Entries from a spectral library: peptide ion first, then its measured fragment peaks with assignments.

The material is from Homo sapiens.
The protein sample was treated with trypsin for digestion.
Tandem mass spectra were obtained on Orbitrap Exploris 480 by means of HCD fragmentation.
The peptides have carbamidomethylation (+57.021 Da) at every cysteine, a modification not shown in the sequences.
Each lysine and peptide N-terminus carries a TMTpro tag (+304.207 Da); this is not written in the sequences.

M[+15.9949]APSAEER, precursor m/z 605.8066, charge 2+
112.051 18
112.087 15 immonium R-17
115.087 9
116.071 13
136.062 45
152.057 28
158.093 28 y1-17
175.119 100 y1
230.114 6
230.170 30
259.141 7
269.125 6
276.167 30
276.216 21
277.224 6
287.135 6 y2-17
304.162 41 y2
305.215 13 intact tag
312.049 14
363.199 15
388.252 9
392.247 7
406.286 6
420.242 8
434.254 7
434.280 6
435.279 12
452.250 6 b1
459.289 15 b2-64
493.295 9
504.242 7 y4
511.299 37
534.349 13
535.305 6
573.808 82 precursor-64(2+)
574.249 21 y5-17
575.298 6
587.364 5
599.243 8
635.333 13
643.374 6 b4-64
645.285 12
671.300 9 y6-17
686.311 30
688.327 18 y6
714.412 10 b5-64
759.364 20 y7
843.457 10 b6-64
917.442 10
972.461 7
973.465 10
974.466 15
989.484 58
990.487 75
991.491 91
1018.482 8 b7-18
1019.478 9 b7-18 13C
1036.481 19
1038.491 24
1040.469 6
1052.537 6
1054.481 26
1055.487 29
1056.497 40
Assignment confidence: secure, 99%

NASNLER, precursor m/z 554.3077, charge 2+
110.071 2
112.051 4
112.087 8 immonium R-17
115.087 4
116.071 7
136.062 10
143.120 2
152.057 2
158.092 11 y1-17
173.150 2
175.119 58 y1
185.092 2
230.170 10
233.075 3
248.194 3
255.145 5
269.124 4
270.156 4
272.172 3
273.119 2 ASN internal
280.162 3
287.135 5 y2-17
304.161 3 y2
305.214 3 intact tag
312.049 2
376.252 2
417.246 4 y3
419.258 8 b1
451.320 5
462.301 2 a2
490.295 8 b2
505.294 5
514.262 5 y4-17
536.228 7
544.804 2
545.305 4 precursor-18(2+)
559.316 3 b3-18
577.327 6 b3
604.363 2
618.320 3 y5
663.376 2 a4
689.357 5 y6
691.368 20 b4
776.461 2 a5
786.368 3
803.403 2
804.455 4 b5
859.426 2
860.424 4
862.454 2
878.446 7
918.441 3
932.469 5
933.465 10
934.469 13
935.466 22
949.487 3
950.483 37
951.487 55
952.491 100
978.480 2
979.482 4
980.485 4
981.489 6
Assignment confidence: secure, 99%

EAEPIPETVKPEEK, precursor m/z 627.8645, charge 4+
110.071 26
120.081 8
136.062 8
136.076 23
143.118 6
152.057 10
175.119 17
183.149 11
199.108 16
227.103 31
230.170 40
304.214 7
305.214 42 intact tag
310.140 9 PET-18 internal
322.188 8
323.225 5
328.150 16 PET internal
388.288 37
390.231 12
392.246 7
403.732 5 y4(2+)
420.241 6
434.257 28 b1
451.320 47 y1
461.304 12
505.294 23 b2
505.330 5
521.288 9
522.357 6
547.339 9
548.373 22
561.362 11
562.352 13 y2-18
564.404 9
580.362 9 y2
606.342 9 a3
619.884 14 y5(2+)
633.335 6
633.425 9 TVK internal
634.337 100 b3
650.333 11
662.394 7
668.395 7
675.435 5
709.403 6 y3
719.942 6 y7(2+)
731.391 16 b4
732.494 13
778.390 11
806.458 46 y4
816.480 9 a5
819.944 8
832.988 15 y9(2+)
844.474 21 b5
859.522 16 PETVK internal
862.487 13
862.989 18
863.491 34
1098.603 10
1099.603 10
1510.855 5
1568.839 6
1570.858 11
1572.852 12
Assignment confidence: secure, 99%